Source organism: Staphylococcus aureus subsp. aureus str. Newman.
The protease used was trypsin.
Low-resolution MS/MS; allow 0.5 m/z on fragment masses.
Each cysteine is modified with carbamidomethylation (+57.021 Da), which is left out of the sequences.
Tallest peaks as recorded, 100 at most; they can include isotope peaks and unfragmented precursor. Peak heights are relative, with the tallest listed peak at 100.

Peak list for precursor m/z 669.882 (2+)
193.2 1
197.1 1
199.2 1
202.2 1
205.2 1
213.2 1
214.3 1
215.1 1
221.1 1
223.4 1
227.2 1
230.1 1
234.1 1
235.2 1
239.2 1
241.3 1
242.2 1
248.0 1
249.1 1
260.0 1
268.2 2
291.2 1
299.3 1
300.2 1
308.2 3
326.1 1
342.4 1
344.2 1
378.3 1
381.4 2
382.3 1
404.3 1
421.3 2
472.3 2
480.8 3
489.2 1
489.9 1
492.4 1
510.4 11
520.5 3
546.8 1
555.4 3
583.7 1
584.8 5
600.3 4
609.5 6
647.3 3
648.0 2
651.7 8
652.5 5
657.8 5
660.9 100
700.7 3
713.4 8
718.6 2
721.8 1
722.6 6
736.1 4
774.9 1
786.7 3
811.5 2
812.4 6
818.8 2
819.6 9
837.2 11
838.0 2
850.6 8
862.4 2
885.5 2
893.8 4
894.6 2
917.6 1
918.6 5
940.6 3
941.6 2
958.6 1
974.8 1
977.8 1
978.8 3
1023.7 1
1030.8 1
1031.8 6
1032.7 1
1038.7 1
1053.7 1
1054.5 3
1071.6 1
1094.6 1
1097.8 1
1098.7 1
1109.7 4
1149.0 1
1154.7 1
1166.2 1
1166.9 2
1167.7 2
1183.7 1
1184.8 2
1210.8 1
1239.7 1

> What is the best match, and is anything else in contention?
QTMQQLVEIIK(+8.01) - 99%

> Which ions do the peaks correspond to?
381.4 (y3) | 510.4 (y4) | 609.5 (y5) | 722.6 (y6) | 850.6 (y7) | 978.8 (y8) | 1109.7 (y9) | 555.4 (y9^2) | 600.3 (b5-NH3) | 713.4 (b6-NH3) | 812.4 (b7-NH3) | 940.6 (b8-H2O) | 1054.5 (b9-NH3) | 1167.7 (b10-NH3) | 660.9 (prec-H2O^2) | 382.3 (y3+i)